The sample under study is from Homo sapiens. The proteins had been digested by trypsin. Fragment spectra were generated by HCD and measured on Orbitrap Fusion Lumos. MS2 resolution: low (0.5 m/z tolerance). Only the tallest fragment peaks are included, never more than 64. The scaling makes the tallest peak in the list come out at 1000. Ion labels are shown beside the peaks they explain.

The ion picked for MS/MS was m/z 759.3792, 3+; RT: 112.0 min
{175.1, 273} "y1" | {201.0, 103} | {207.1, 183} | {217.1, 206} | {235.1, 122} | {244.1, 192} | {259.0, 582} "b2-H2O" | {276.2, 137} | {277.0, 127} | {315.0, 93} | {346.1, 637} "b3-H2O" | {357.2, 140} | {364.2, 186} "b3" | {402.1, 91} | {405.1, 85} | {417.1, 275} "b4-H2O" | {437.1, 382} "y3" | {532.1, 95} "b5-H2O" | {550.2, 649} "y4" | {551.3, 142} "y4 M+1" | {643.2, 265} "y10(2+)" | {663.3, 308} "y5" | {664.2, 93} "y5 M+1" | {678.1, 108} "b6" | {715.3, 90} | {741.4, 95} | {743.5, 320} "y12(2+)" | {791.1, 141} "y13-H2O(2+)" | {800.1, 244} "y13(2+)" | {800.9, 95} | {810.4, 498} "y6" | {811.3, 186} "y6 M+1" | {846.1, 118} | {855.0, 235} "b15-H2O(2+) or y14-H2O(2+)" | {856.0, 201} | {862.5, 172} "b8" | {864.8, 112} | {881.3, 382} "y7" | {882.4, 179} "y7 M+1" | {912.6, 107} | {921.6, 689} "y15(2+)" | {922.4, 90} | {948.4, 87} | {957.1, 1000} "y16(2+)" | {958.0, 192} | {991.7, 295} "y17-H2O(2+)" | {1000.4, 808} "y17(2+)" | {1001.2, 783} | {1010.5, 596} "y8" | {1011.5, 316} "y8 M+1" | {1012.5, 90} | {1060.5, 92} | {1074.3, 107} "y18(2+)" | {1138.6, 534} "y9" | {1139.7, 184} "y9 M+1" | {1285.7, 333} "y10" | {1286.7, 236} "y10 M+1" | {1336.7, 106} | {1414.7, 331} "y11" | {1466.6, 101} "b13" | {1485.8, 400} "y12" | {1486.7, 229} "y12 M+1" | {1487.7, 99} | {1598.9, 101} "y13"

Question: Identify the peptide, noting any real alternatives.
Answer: (ac)-SFSADQIAEFKEAFLLFDR (secure, 99%)

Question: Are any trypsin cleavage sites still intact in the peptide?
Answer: 1, located after K11.

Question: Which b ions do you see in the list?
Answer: b3, b6, b8 and b13.

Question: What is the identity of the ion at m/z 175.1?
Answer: The peak at m/z 175.1 is the ion y1, which here means the last residue (R), charge 1+.

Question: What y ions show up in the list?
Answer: y1, y3, y4, y5, y6, y7, y8, y9, y10, y11, y12, y13, y15, y16, y17 and y18.